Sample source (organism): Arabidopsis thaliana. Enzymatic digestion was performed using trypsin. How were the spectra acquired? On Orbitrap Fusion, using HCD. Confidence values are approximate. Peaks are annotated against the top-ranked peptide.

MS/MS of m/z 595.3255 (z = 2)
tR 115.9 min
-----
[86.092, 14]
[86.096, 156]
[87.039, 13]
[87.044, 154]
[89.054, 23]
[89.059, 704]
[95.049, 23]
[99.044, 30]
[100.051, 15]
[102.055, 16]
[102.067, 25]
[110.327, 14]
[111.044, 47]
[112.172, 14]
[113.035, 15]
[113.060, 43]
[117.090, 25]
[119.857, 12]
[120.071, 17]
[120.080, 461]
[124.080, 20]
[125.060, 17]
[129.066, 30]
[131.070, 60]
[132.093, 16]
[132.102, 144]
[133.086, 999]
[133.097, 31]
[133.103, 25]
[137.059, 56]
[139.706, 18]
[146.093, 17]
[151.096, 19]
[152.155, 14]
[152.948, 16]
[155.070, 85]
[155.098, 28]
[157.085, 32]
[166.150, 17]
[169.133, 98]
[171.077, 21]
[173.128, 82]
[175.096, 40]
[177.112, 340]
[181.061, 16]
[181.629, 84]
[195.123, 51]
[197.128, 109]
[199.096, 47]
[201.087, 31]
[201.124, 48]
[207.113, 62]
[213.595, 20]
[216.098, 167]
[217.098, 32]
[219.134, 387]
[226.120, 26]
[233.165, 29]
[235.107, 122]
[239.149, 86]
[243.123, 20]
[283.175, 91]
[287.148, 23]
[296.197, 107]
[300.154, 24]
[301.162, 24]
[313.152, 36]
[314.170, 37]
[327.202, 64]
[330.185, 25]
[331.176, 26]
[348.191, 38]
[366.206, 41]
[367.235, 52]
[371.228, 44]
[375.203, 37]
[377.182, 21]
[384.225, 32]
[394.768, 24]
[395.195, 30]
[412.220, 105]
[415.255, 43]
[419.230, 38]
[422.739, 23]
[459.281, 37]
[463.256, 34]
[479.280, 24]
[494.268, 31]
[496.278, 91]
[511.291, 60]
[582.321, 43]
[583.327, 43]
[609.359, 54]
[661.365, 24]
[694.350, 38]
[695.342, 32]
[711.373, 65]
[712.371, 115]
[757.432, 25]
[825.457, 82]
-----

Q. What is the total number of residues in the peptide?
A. The peptide is 11 residues long.

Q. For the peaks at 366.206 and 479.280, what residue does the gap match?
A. The observed gap, 113.074, agrees with the residue mass of leucine or isoleucine (L/I), 113.084.

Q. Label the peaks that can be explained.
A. y1 (132.102); y2 (219.134); y3 (366.206); y4 (479.280); b2 (216.098); b3 (313.152); b4 (412.220); b5 (511.291); b6 (582.321); b7 (711.373); y2-18 (201.124); y3-18 (348.191); y6-18 (661.365); b4-17 (395.195); b5-17 (494.268); b7-17 (694.350); a4 (384.225); PVV internal (296.197); VAE internal (300.154); AEI internal (314.170); PVVA internal (367.235); PVVAE internal (496.278); PVVAEI internal (609.359); imm L/I (86.096); imm E (102.055); imm F (120.080)

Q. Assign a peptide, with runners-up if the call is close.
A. TNPVVAEIFSL
Estimated confidence: near certain, 99%

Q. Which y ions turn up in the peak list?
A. y1, y2, y3 and y4.